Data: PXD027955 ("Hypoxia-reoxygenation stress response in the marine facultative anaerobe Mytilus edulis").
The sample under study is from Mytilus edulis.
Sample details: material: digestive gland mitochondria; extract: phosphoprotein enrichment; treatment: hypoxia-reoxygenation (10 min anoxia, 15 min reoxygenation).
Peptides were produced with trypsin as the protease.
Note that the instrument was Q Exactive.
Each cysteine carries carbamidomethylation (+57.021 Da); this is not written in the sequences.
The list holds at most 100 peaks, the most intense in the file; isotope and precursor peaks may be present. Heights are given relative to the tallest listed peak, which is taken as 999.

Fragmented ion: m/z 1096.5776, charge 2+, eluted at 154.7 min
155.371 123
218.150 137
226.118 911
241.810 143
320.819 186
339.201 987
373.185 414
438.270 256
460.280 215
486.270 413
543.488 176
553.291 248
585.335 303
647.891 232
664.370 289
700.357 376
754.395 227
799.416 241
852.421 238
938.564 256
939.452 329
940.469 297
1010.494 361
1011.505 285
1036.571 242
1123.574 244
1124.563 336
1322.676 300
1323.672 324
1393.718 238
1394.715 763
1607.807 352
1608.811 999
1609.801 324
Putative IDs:
#1 FPQLVDVAAQIASGMGFLEAK | 99%
Modifications: none | Mass error: +2.7 ppm | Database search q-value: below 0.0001 | Protein: Tyrosine-protein kinase (MEDL_6393, A0A8S3Q462) | Taxon: Mytilus edulis | Residues the ladder does not order: F1-Q3, A9-Q10, G14-M15, G16-F17, L18-E19, A20-K21
Labelled peaks:
* 218.150 = y2
* 460.280 = y4
* 664.370 = y6
* 852.421 = y8
* 939.452 = y9
* 1010.494 = y10
* 1123.574 = y11
* 1322.676 = y13
* 1393.718 = y14
* 1607.807 = y16
* 373.185 = b3
* 486.270 = b4
* 585.335 = b5
* 700.357 = b6
* 553.291 = y11-H2O++
* 1323.672 = b13-NH3
* 226.118 = int. PQ
* 339.201 = int. PQL
* 438.270 = int. PQLV
* 1011.505 = y10 iso1